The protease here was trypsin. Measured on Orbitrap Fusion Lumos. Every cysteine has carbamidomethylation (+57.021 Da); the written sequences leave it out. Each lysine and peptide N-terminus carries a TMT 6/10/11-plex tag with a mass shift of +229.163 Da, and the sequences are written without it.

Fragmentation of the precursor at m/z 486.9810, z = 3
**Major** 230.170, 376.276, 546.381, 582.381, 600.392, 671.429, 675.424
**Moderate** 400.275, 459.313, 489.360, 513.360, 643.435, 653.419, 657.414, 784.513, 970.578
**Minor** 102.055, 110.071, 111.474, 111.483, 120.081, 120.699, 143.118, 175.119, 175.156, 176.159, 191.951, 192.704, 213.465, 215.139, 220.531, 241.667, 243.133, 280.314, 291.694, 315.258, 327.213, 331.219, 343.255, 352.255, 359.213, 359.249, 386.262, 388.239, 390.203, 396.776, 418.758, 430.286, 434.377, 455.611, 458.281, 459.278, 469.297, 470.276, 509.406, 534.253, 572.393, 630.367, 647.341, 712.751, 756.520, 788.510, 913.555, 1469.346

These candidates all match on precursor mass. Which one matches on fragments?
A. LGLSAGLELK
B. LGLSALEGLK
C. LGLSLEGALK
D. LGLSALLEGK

B, that is, LGLSALEGLK. b and y ions matched to peaks: 9 for A, 13 for B, 7 for C and 9 for D.

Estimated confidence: 99%
Peak annotations:
- 376.276: y1 +K
- 489.360: y2 +L
- 546.381: y3 +G
- 675.424: y4 +E
- 788.510: y5 +L
- 343.255: b1 +L
- 400.275: b2 +G
- 513.360: b3 +L
- 600.392: b4 +S
- 671.429: b5 +A
- 784.513: b6 +L
- 913.555: b7 +E
- 970.578: b8 +G
- 359.249: y1-NH3
- 657.414: y4-H2O
- 582.381: b4-H2O
- 653.419: b5-H2O
- 315.258: a1
- 572.393: a4
- 643.435: a5
- 756.520: a6
- 215.139: internal LE-CO
- 243.133: internal LE
- 102.055: imm E
- 230.170: cleaved tag